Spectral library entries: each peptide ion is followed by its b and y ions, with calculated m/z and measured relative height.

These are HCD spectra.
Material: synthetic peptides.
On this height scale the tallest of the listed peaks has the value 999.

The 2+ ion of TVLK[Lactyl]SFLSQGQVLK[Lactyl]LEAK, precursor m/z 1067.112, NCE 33
- 147.113  541 = y1
- 201.123  999 = b2
- 218.150  300 = y2
- 314.207  994 = b3
- 460.277  445 = y4
- 660.393  584 = y5
- 773.477  320 = y6
- 1057.625  491 = y9
- 1272.716  448 = y11

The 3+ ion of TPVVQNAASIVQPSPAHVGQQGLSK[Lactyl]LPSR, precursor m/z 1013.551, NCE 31
- 175.119  207 = y1
- 180.106  23 = y3^2
- 199.108  249 = b2
- 298.176  672 = b3
- 359.204  457 = y3
- 397.245  719 = b4
- 472.288  25 = y4
- 525.303  321 = b5
- 593.333  20 = y10^2
- 639.346  77 = b6
- 672.404  47 = y5
- 710.383  177 = b7
- 759.436  97 = y6
- 775.426  29 = y14^2
- 781.420  151 = b8
- 823.952  234 = y15^2
- 849.452  140 = b17^2
- 867.468  65 = y16^2
- 872.520  8 = y7
- 898.986  63 = b18^2
- 915.995  999 = y17^2
- 929.541  152 = y8
- 981.536  155 = b10
- 991.526  6 = b20^2
- 1029.558  413 = y19^2
- 1057.600  46 = y9
- 1080.605  136 = b11
- 1086.100  169 = y20^2
- 1129.616  525 = y21^2
- 1165.135  632 = y22^2
- 1184.124  53 = b24^2
- 1185.659  78 = y10
- 1200.653  132 = y23^2
- 1208.663  94 = b12
- 1242.680  336 = y11
- 1257.675  429 = y24^2
- 1321.704  262 = y25^2
- 1340.724  15 = b26^2
- 1341.749  50 = y12
- 1371.238  194 = y26^2
- 1392.748  8 = b14
- 1420.772  16 = y27^2
- 1478.807  104 = y13
- 1549.844  47 = y14
- 1830.982  86 = y17
- 1853.987  10 = b19

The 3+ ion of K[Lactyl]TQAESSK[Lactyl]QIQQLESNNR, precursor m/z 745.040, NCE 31
- 175.119  476 = y1
- 289.162  61 = y2
- 302.171  282 = b2
- 403.205  12 = y3
- 430.230  62 = b3
- 490.237  671 = y4
- 494.744  37 = y8^2
- 501.267  206 = b4
- 566.778  77 = b9^2
- 615.315  333 = y10^2
- 630.309  264 = b5
- 717.341  315 = b6
- 732.363  706 = y6
- 751.378  66 = b12^2
- 802.405  86 = y13^2
- 804.373  252 = b7
- 860.422  769 = y7
- 872.442  42 = b14^2
- 966.474  20 = y16^2
- 988.481  999 = y8
- 1004.490  8 = b8
- 1101.565  165 = y9
- 1132.548  190 = b9
- 1229.623  106 = y10

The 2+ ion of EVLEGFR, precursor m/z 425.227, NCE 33
- 175.119  999 = y1
- 229.118  668 = b2
- 322.187  926 = y2
- 342.202  354 = b3
- 471.245  49 = b4

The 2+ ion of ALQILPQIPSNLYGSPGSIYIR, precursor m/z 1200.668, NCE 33
- 175.119  78 = y1
- 185.128  153 = b2
- 313.187  999 = b3
- 426.271  442 = b4
- 451.266  52 = y3
- 539.355  87 = b5
- 636.408  27 = b6
- 651.382  39 = y5
- 762.396  29 = y14^2
- 764.466  50 = b7
- 805.457  162 = y7
- 818.938  23 = y15^2
- 877.551  41 = b8
- 892.489  52 = y8
- 931.494  32 = y17^2
- 949.510  130 = y9
- 1112.573  116 = y10
- 1225.658  45 = y11
- 1339.700  29 = y12
- 1426.733  35 = y13
- 1523.785  914 = y14
- 1636.869  70 = y15
- 1861.981  706 = y17
- 1975.065  55 = y18

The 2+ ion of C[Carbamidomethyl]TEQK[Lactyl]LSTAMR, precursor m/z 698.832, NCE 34
- 175.119  567 = y1
- 306.159  105 = y2
- 377.197  216 = y3
- 478.244  172 = y4
- 565.276  999 = y5
- 678.360  980 = y6
- 878.476  797 = y7
- 1006.535  574 = y8
- 1135.578  644 = y9

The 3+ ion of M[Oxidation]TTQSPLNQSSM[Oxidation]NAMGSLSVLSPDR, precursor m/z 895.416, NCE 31
- 175.119  703 = y1
- 249.090  598 = b2
- 350.138  202 = b3
- 387.199  533 = y3
- 474.231  999 = y4
- 478.197  176 = b4
- 565.229  483 = b5
- 581.300  14 = y11^2
- 587.315  545 = y5
- 686.383  332 = y6
- 773.415  499 = y7
- 775.365  58 = b7
- 886.499  216 = y8
- 889.408  35 = b8
- 898.419  29 = y17^2
- 973.531  178 = y9
- 1017.467  127 = b9
- 1030.553  710 = y10
- 1104.499  9 = b10
- 1161.593  559 = y11
- 1191.531  15 = b11
- 1218.578  63 = y23^2
- 1232.630  157 = y12
- 1338.566  36 = b12
- 1346.673  152 = y13
- 1523.646  14 = b14

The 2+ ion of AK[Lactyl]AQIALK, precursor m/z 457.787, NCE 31
- 147.113  273 = y1
- 236.132  1 = b4^2
- 260.197  171 = y2
- 272.160  465 = b2
- 286.692  1 = y5^2
- 292.674  6 = b5^2
- 322.211  2 = y6^2
- 328.192  9 = b6^2
- 331.234  236 = y3
- 343.198  108 = b3
- 384.734  1 = b7^2
- 422.269  235 = y7^2
- 444.318  150 = y4
- 471.256  49 = b4
- 572.377  143 = y5
- 584.340  58 = b5
- 643.414  999 = y6
- 655.377  32 = b6
- 768.461  7 = b7
- 843.530  78 = y7